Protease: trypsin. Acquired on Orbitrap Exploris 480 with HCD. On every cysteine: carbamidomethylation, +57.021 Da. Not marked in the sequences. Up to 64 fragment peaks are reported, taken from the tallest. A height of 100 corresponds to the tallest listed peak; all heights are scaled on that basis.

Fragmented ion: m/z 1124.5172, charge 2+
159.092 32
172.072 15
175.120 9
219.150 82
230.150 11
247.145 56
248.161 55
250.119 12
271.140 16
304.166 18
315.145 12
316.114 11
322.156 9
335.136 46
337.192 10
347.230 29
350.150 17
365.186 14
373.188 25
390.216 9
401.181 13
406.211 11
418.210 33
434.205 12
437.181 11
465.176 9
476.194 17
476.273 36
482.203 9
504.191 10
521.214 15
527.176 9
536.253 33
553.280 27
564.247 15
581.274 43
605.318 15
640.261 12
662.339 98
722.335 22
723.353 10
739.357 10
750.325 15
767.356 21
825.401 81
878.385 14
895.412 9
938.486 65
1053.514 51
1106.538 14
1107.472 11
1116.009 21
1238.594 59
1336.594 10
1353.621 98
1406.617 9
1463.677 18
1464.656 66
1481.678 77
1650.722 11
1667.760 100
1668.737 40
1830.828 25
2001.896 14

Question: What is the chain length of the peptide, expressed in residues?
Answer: Number of residues: 19.

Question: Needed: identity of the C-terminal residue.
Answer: Lysine, symbol K.

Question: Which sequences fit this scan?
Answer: FVGNYWQDNADLYGEEVTK
Certainty: almost certain, 99%

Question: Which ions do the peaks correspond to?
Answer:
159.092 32 immonium W
172.072 15 internal-GN
175.120 9 ?
219.150 82 a2
230.150 11 y2-H2O
247.145 56 b2
248.161 55 y2
250.119 12 ?
271.140 16 internal-VGN
304.166 18 b3
315.145 12 internal-WQ
316.114 11 internal-GEE
322.156 9 internal-YW-CO
335.136 46 internal-GNY
337.192 10 ?
347.230 29 y3
350.150 17 internal-YW
365.186 14 ?
373.188 25 ?
390.216 9 a4
401.181 13 b4-NH3
406.211 11 ?
418.210 33 b4
434.205 12 internal-VGNY
437.181 11 ?
465.176 9 ?
476.194 17 ?
476.273 36 y4
482.203 9 ?
504.191 10 ?
521.214 15 internal-GNYW
527.176 9 ?
536.253 33 ?
553.280 27 a5
564.247 15 b5-NH3
581.274 43 b5
605.318 15 y5
640.261 12 ?
662.339 98 y6
722.335 22 ?
723.353 10 ?
739.357 10 a6
750.325 15 b6-NH3
767.356 21 b6
825.401 81 y7
878.385 14 b7-NH3
895.412 9 b7
938.486 65 y8
1053.514 51 y9
1106.538 14 y10-H2O
1107.472 11 ?
1116.009 21 precursor-NH3^2
1238.594 59 y11
1336.594 10 y12-NH3
1353.621 98 y12
1406.617 9 b12-NH3
1463.677 18 y13-H2O
1464.656 66 y13-NH3
1481.678 77 y13
1650.722 11 y14-NH3
1667.760 100 y14
1668.737 40 ?
1830.828 25 y15
2001.896 14 y17